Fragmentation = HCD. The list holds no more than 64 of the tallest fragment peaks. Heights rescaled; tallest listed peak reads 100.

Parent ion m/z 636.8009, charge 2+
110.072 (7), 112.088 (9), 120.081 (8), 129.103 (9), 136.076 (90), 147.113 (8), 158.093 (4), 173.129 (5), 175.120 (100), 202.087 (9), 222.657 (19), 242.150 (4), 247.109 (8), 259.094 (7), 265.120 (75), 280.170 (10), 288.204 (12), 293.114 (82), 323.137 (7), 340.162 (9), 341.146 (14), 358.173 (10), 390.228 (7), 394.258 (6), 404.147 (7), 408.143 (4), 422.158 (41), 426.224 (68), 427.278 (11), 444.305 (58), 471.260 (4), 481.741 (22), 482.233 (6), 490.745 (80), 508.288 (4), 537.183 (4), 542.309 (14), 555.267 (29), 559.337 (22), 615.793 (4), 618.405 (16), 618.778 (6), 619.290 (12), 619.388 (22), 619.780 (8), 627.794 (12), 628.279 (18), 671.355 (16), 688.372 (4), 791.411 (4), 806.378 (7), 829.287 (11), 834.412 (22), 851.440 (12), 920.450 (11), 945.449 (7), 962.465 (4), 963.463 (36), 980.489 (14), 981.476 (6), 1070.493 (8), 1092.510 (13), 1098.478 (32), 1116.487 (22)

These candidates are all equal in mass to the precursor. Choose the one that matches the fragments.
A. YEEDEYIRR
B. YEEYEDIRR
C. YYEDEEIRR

YEEYEDIRR, option B.

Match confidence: 99%
Annotated peaks: imm. R-NH3 112.088, imm. Y 136.076, y1-NH3 158.093, y1 175.120, int. EE 259.094, a2 265.120, y4++ 280.170, b2 293.114, b3-H2O 404.147, int. YED 408.143, b3 422.158, y6++ 426.224, y3-NH3 427.278, y3 444.305, y7-H2O++ 481.741, y7-NH3++ 482.233, y7++ 490.745, int. EYED 537.183, y4-NH3 542.309, y8++ 555.267, y4 559.337, parent-H2O++ 627.794, y5-NH3 671.355, y5 688.372, b6 829.287, y6-NH3 834.412, y6 851.440, y7-H2O 962.465, y7-NH3 963.463, y7 980.489, b8 1098.478